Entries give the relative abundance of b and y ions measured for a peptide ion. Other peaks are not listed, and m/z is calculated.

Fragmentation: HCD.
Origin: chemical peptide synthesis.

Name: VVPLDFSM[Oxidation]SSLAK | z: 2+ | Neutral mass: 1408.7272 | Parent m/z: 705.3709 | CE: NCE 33
mass;I (%);assignment
147.11;7;y_1
199.14;12;b_2
218.15;7;y_2
296.20;2;b_3
331.23;3;y_3
418.27;3;y_4
505.30;6;y_5
557.78;1;y_10^2
606.30;100;y_11^2
652.33;4;y_6
655.84;3;y_12^2
739.37;17;y_7
886.43;18;y_8
1001.46;56;y_9
1114.54;23;y_10
1211.60;25;y_11

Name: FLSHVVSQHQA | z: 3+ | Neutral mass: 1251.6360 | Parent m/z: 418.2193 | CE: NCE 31
mass;I (%);assignment
218.11;46;y_2
355.17;100;y_3
485.25;39;b_4
570.26;88;y_5
584.32;31;b_5
669.33;92;y_6
768.40;56;y_7

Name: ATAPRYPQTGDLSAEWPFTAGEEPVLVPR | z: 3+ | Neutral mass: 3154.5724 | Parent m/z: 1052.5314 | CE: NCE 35
mass;I (%);assignment
173.09;9;b_2
175.12;17;y_1
244.13;3;b_3
272.17;58;y_2
371.24;19;y_3
484.32;17;y_4
497.28;14;b_5
498.28;3;y_9^2
522.27;2;b_10^2
579.78;6;b_11^2
583.39;2;y_5
636.32;2;b_12^2
660.35;14;b_6
679.84;4;b_13^2
680.45;92;y_6
706.38;4;y_13^2
799.42;2;y_14^2
809.49;33;y_7
872.92;5;b_16^2
885.46;15;b_8
921.44;4;b_17^2
938.53;11;y_8
995.55;64;y_9
1043.53;6;b_10
1066.59;43;y_10
1158.55;60;b_11
1167.64;42;y_11
1271.64;7;b_12
1314.71;23;y_12
1358.67;8;b_13
1411.76;100;y_13
1429.71;8;b_14
1558.75;39;b_15
1597.84;7;y_14
1726.88;2;y_15
1744.83;5;b_16

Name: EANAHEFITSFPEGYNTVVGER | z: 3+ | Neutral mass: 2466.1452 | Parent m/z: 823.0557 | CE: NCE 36
mass;I (%);assignment
175.12;32;y_1
201.09;4;b_2
304.16;4;y_2
315.13;4;b_3
361.18;29;y_3
386.17;6;b_4
460.25;32;y_4
523.23;32;b_5
559.32;25;y_5
610.80;20;y_11^2
652.27;53;b_6
660.37;28;y_6
684.33;3;y_12^2
774.41;42;y_7
799.34;61;b_7
912.42;36;b_8
937.47;18;y_8
994.50;81;y_9
1013.47;7;b_9
1082.50;14;b_20^2
1100.50;7;b_10
1123.54;41;y_10
1220.59;100;y_11
1247.57;2;b_11
1367.66;3;y_12
1454.69;2;y_13

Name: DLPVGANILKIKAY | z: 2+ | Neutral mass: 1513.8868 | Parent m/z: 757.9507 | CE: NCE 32
mass;I (%);assignment
182.08;4;y_1
229.12;11;b_2
253.12;7;y_2
326.17;17;b_3
381.21;20;y_3
425.24;2;b_4
481.81;1;y_8^2
482.26;3;b_5
494.30;7;y_4
517.32;1;y_9^2
545.83;10;y_10^2
595.37;5;y_11^2
622.39;10;y_5
643.90;100;y_12^2
667.41;2;b_13^2
700.44;3;y_13^2
735.48;9;y_6
780.43;4;b_8
848.56;3;y_7
893.51;2;b_9
962.60;7;y_8
1021.60;1;b_10
1033.64;4;y_9
1090.66;22;y_10
1134.69;6;b_11
1189.73;7;y_11
1262.78;1;b_12
1286.78;8;y_12

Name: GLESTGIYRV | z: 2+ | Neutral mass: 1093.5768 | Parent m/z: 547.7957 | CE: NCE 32
mass;I (%);assignment
118.09;1;y_1
171.11;59;b_2
274.19;10;y_2
300.16;12;b_3
304.18;1;y_5^2
354.71;3;y_6^2
387.19;3;b_4
437.25;44;y_3
488.24;1;b_5
489.26;2;b_9^2
545.26;1;b_6
550.33;17;y_4
607.36;83;y_5
658.34;1;b_7
708.40;50;y_6
795.44;100;y_7
924.48;61;y_8
977.51;1;b_9

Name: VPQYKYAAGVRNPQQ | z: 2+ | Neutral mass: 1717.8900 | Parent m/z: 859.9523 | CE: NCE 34
mass;I (%);assignment
147.08;4;y_1
197.13;16;b_2
275.14;3;y_2
325.19;26;b_3
372.19;19;y_3
486.23;4;y_4
488.25;17;b_4
552.28;1;y_10^2
616.33;14;y_11^2
616.35;14;b_5
617.34;2;b_11^2
642.33;14;y_5
674.36;3;b_12^2
697.86;6;y_12^2
722.89;1;b_13^2
741.40;7;y_6
761.89;4;y_13^2
779.41;8;b_6
786.92;5;b_14^2
798.42;37;y_7
810.42;38;y_14^2
850.45;5;b_7
869.46;42;y_8
921.48;3;b_8
940.50;67;y_9
978.50;3;b_9
1077.57;1;b_10
1103.56;100;y_10
1231.65;47;y_11
1233.67;2;b_11
1347.72;4;b_12
1394.72;36;y_12
1522.78;19;y_13
1572.83;1;b_14
1619.83;2;y_14

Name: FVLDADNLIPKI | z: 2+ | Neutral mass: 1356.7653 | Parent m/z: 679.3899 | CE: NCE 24
mass;I (%);assignment
132.10;1;y_1
247.14;47;b_2
260.20;6;y_2
357.25;100;y_3
360.23;8;b_3
470.33;12;y_4
475.26;5;b_4
546.29;2;b_5
556.32;13;y_10^2
583.42;1;y_5
605.86;2;y_11^2
613.84;1;b_11^2
661.32;2;b_6
697.46;3;y_6
775.36;2;b_7
812.49;7;y_7
883.52;11;y_8
888.45;17;b_8
998.55;33;y_9
1001.53;36;b_9
1098.58;1;b_10
1111.64;74;y_10
1210.70;2;y_11